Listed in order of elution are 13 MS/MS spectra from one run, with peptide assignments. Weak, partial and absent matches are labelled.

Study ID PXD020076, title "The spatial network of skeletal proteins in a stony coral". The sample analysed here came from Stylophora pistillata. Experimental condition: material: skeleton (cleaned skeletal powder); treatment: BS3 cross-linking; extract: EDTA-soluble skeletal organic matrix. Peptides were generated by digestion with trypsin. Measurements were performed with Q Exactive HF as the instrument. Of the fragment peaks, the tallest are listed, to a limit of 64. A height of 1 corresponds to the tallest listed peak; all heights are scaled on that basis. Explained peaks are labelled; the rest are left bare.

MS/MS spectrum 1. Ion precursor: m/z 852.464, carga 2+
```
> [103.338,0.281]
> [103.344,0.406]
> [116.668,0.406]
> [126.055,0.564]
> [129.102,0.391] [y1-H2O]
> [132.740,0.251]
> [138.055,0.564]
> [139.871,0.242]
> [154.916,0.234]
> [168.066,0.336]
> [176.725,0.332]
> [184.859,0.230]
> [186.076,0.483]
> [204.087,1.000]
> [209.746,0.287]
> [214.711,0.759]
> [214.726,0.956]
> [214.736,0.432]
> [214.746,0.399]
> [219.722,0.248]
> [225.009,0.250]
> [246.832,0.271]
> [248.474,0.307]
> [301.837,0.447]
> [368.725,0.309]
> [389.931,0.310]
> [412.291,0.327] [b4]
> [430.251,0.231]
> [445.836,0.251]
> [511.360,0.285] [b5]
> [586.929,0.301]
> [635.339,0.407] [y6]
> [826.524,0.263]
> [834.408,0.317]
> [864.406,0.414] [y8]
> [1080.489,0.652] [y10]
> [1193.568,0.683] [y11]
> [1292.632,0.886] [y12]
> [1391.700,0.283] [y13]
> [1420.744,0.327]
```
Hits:
1) KALVVITDNN[Deamidated]SGTDKK, probability 80%
2) KALVVITDN[Deamidated]NSGTDKK, probability 10%
These differ only in where the modification sits.

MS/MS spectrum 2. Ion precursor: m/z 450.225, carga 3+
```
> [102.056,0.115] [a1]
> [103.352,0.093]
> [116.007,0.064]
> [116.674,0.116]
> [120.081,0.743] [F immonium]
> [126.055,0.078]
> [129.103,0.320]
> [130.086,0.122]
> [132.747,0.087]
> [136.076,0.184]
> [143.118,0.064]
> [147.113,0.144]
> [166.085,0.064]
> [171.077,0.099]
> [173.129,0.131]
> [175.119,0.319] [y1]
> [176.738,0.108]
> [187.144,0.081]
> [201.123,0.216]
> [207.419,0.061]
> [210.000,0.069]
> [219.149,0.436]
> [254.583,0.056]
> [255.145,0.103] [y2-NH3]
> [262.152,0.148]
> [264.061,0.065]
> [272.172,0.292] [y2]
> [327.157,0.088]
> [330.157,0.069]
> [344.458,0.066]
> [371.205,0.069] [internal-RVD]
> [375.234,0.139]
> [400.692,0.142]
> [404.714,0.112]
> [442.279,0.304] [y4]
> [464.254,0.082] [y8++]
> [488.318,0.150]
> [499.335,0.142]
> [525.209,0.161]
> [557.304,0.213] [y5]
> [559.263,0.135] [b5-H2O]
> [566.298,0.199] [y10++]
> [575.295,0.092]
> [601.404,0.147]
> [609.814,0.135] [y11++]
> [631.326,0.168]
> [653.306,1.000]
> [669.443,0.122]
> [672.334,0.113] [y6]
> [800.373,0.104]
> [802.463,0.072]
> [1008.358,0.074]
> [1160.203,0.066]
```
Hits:
1) ESGFRVDDGIPR as its M+1 isotope, probability 90%

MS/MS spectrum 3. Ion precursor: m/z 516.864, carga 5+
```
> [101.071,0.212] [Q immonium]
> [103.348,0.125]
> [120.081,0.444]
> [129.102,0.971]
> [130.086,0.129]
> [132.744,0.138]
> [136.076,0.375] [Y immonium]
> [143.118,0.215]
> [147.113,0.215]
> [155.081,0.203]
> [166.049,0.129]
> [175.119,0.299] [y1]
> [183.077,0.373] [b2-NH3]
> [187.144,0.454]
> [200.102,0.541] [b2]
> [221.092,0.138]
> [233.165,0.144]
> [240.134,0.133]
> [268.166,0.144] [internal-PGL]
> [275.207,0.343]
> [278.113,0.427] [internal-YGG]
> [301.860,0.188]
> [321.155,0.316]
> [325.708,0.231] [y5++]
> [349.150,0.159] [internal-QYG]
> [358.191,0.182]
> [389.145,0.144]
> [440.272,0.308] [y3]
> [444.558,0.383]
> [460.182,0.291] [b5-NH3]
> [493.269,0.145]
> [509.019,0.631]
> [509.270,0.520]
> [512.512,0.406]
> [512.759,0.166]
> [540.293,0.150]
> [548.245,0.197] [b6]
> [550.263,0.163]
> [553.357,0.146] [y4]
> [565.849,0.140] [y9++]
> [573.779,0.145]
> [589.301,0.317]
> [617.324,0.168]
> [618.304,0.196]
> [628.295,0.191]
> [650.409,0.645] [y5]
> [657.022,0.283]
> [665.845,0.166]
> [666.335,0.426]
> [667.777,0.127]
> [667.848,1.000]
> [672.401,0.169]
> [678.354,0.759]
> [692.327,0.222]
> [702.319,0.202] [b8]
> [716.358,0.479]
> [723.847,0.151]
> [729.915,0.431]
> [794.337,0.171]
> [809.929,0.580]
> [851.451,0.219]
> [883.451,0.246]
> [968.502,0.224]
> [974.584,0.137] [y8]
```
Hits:
1) AQYGGAPGLMC[Carbamidomethyl]DN[Deamidated]IRPVQPLHKR as its M+1 isotope, probability 80%
2) AQYGGAPGLMC[Carbamidomethyl]DNIRPVQPLHKR as its M+2 isotope, probability 5%
Deamidation and a 13C precursor both add about 1 Da.

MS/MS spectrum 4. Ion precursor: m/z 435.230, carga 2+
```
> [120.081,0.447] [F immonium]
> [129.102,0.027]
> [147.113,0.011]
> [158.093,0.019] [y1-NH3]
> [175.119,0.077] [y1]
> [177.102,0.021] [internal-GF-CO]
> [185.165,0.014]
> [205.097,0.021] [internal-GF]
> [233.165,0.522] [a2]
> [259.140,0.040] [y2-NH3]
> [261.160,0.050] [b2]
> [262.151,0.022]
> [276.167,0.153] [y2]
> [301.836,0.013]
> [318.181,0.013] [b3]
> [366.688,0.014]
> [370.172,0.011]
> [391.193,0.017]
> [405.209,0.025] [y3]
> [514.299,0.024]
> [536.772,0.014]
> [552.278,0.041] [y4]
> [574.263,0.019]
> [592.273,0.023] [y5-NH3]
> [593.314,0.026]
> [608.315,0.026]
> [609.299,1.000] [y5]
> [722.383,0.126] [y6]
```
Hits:
1) FIGFQ[Deamidated]TR, probability 99%

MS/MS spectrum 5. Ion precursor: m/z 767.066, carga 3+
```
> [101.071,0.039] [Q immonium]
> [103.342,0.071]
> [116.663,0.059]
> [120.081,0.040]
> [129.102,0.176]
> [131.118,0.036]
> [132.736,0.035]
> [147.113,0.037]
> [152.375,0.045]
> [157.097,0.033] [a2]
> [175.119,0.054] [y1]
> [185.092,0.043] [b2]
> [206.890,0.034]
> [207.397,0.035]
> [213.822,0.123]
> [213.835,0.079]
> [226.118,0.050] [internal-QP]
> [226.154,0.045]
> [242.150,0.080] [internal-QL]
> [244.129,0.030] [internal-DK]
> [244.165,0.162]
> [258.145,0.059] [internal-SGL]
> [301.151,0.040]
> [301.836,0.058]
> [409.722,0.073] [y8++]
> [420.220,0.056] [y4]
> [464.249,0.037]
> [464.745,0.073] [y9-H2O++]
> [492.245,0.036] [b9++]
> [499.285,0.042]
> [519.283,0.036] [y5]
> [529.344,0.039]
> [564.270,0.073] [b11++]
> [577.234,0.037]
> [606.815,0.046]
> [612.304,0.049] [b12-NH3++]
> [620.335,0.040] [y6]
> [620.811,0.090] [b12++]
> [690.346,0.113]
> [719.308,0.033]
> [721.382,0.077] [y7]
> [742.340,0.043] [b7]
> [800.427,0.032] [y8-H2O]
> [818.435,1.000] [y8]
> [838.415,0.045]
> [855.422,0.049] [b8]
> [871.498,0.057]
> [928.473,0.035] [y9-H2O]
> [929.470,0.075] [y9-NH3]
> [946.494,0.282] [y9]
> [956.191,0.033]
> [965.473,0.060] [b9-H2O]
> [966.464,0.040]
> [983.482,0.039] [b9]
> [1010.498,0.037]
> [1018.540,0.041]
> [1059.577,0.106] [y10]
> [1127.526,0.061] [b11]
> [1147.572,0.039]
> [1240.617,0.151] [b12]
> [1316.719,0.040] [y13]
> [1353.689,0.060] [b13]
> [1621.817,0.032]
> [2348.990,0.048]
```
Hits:
1) SPN[Deamidated]DKAQLQSGLIQPTTVTSGR, probability 65%
2) SPNDKAQ[Deamidated]LQSGLIQPTTVTSGR, probability 30%
These differ only in where the modification sits.

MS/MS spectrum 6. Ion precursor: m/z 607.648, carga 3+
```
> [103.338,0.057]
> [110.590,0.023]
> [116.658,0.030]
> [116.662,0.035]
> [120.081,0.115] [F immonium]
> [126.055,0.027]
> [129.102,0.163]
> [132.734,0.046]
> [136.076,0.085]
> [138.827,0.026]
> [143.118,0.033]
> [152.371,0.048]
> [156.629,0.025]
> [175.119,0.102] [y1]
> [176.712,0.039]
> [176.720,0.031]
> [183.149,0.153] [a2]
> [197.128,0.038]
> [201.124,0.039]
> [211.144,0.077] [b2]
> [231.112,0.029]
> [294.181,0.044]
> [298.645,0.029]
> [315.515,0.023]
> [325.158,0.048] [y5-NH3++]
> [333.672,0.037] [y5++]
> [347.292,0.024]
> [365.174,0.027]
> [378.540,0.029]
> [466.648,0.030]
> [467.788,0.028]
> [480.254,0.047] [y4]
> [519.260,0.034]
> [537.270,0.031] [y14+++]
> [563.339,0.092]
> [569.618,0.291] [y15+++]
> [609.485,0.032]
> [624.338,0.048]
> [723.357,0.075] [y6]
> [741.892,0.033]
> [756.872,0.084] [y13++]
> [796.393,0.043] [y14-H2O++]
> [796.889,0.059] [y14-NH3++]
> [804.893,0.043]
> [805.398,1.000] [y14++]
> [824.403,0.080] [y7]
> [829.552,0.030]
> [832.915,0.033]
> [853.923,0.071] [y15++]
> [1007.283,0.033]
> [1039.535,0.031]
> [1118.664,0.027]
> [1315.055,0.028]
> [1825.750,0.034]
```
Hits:
1) IPPGTRC[Carbamidomethyl]TITGWGFTR as its M+1 isotope, probability 99%

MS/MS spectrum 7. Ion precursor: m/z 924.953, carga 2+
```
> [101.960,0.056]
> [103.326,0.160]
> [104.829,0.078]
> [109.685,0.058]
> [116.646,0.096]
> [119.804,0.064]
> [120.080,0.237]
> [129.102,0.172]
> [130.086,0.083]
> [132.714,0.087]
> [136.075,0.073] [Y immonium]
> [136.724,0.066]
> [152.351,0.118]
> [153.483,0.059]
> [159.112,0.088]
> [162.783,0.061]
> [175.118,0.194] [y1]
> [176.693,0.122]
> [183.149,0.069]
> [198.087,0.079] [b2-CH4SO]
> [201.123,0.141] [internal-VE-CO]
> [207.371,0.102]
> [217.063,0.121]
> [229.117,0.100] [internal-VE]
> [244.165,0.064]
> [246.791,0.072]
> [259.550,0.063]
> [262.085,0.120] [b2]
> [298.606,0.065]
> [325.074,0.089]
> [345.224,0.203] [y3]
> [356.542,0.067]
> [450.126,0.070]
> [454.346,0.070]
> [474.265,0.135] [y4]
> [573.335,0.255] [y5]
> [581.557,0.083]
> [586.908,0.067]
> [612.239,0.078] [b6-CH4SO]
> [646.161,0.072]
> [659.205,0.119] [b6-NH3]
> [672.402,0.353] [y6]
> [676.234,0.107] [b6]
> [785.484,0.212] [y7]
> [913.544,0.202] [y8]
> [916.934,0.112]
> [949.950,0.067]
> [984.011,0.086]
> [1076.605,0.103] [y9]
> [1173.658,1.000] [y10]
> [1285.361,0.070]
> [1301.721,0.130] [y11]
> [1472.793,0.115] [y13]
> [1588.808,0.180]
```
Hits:
1) M[Oxidation]NN[Deamidated]GNQPYQIVVEAVR, probability 90%

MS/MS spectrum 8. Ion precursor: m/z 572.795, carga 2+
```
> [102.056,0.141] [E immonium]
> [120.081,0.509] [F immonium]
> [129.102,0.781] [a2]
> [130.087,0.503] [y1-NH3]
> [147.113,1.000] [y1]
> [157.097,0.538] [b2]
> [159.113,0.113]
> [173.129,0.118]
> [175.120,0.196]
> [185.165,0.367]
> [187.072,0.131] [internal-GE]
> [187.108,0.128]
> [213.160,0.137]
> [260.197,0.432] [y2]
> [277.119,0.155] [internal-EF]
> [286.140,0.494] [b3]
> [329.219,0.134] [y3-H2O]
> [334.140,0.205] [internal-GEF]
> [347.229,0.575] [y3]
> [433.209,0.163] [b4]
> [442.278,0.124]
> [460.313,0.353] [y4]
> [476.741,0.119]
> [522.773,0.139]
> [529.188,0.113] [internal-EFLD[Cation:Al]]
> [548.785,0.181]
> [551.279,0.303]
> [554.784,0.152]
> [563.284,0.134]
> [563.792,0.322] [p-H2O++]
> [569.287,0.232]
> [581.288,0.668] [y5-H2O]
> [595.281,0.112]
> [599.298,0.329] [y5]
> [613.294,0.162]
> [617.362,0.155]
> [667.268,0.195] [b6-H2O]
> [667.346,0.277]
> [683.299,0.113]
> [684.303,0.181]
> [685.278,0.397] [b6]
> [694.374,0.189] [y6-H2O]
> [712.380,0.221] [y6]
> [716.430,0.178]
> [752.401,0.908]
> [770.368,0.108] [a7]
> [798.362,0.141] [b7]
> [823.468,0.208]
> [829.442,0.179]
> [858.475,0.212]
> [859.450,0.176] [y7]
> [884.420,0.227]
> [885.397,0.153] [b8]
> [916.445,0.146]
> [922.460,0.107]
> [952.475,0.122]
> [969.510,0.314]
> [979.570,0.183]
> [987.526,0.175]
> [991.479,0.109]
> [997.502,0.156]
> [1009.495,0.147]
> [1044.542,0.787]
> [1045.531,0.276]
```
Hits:
1) VGEFLDLSLK with an aluminium ion in place of three protons (+23.958 Da) (unlocalised), probability 90%

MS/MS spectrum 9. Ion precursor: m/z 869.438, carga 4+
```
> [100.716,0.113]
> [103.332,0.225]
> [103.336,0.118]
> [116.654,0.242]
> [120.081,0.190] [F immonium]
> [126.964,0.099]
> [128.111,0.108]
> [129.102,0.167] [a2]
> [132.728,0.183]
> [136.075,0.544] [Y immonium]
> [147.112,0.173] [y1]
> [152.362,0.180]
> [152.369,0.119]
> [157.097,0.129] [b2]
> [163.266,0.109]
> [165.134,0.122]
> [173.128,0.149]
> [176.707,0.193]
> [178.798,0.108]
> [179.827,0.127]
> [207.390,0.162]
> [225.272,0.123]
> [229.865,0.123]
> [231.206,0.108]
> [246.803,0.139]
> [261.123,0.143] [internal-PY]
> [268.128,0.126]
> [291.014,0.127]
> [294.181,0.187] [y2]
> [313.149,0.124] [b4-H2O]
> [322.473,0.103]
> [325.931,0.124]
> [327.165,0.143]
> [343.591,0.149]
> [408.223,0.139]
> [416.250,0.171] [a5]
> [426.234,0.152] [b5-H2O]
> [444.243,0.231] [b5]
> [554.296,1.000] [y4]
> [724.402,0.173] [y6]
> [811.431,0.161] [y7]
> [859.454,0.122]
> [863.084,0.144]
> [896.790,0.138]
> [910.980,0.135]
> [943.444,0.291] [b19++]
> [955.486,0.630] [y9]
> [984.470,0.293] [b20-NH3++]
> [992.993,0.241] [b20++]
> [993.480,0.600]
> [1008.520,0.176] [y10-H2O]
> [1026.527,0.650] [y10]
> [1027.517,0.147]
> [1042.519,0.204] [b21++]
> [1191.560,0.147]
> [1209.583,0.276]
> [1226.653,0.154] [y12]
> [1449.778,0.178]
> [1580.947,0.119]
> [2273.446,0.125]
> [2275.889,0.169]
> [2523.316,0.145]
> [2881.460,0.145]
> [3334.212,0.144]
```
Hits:
1) VGSSIIATDSDGSQRPEGQVVYSIASGSGLPYFK as its M+2 isotope, probability 90%

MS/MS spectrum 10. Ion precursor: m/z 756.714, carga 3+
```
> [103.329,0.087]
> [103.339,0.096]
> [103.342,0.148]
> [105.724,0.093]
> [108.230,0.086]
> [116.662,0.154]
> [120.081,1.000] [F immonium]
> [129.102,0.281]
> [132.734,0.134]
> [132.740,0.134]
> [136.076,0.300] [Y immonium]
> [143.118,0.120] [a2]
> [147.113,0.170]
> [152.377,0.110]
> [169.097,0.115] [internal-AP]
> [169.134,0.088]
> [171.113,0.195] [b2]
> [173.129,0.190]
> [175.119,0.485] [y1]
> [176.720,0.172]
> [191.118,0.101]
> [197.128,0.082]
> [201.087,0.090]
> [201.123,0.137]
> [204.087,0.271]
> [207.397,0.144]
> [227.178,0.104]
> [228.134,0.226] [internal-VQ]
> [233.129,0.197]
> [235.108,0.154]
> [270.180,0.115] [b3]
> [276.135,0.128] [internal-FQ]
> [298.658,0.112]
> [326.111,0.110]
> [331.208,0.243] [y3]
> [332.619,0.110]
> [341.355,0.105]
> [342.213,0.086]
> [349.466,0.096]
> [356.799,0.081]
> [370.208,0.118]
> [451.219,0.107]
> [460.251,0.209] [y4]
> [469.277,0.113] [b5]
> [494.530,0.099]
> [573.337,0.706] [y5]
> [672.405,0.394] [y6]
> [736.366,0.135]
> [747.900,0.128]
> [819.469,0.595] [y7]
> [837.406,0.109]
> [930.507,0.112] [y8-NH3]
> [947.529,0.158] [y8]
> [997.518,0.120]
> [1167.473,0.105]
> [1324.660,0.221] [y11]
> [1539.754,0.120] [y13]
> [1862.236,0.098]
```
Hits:
1) GLVQAPYSQN[Deamidated]DFQFVIEGVR, probability 85%

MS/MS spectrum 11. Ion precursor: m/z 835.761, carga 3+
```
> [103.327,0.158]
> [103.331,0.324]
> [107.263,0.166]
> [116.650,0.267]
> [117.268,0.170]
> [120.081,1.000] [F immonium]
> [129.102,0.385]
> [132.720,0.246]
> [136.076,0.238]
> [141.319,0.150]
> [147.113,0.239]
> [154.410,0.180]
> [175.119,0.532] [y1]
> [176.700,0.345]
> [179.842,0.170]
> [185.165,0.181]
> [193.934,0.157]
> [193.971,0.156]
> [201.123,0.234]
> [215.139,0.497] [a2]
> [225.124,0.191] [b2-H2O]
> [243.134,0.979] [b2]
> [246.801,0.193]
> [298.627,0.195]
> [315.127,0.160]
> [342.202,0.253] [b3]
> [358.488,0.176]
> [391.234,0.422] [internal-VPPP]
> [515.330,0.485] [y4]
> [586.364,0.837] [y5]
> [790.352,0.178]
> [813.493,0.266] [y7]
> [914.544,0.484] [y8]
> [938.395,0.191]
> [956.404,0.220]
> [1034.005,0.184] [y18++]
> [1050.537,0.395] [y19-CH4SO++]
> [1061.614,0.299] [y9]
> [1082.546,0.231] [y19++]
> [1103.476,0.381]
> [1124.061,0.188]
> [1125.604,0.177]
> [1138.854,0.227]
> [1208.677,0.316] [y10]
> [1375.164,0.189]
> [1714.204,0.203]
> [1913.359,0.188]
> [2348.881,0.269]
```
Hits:
1) ELVPPPVSM[Oxidation]SN[Deamidated]EFFTNIALQVR, probability 90%

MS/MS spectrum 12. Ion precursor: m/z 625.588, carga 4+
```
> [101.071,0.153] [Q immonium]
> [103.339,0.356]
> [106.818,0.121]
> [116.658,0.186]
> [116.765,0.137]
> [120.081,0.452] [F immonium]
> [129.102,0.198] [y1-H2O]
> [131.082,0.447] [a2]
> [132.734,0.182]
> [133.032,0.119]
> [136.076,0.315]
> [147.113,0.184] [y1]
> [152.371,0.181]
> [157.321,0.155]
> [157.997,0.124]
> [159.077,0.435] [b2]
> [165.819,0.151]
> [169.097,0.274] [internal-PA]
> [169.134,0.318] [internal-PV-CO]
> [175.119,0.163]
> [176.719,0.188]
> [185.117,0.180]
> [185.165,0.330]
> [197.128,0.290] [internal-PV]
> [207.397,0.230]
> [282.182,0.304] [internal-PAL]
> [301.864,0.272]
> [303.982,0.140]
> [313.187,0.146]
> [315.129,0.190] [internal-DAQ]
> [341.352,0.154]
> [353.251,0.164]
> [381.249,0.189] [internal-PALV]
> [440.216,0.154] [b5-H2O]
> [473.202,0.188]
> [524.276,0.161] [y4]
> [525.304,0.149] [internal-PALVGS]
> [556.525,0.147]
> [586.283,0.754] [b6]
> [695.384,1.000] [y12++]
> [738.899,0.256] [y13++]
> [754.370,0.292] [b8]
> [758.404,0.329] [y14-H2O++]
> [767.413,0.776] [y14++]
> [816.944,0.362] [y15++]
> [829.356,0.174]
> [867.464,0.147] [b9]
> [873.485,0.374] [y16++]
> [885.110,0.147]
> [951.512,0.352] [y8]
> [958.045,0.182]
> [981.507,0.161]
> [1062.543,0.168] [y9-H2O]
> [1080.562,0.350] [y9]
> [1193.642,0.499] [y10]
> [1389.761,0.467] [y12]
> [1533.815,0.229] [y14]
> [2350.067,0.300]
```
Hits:
1) SAIDAQPALVGSPVLEDALKETFK, probability 75%

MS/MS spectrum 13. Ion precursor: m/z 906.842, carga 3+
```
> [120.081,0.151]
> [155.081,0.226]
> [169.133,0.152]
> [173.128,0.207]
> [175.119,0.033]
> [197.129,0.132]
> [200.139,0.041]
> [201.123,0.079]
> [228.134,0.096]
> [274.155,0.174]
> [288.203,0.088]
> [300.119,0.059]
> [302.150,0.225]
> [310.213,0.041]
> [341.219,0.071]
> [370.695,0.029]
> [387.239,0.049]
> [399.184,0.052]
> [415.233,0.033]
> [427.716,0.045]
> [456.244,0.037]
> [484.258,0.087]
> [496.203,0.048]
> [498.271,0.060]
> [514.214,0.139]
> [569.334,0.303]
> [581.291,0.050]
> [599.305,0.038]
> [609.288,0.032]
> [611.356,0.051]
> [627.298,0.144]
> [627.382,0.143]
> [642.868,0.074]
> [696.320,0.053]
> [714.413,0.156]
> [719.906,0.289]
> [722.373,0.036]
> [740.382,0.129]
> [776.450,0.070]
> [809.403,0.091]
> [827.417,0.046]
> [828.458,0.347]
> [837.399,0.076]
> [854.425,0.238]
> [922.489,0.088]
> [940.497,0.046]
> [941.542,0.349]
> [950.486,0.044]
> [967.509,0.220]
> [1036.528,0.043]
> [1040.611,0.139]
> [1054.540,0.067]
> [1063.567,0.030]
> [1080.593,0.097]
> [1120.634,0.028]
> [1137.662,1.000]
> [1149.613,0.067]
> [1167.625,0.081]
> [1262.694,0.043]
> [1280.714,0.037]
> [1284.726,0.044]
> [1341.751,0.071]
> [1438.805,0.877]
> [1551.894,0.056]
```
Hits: no reliable match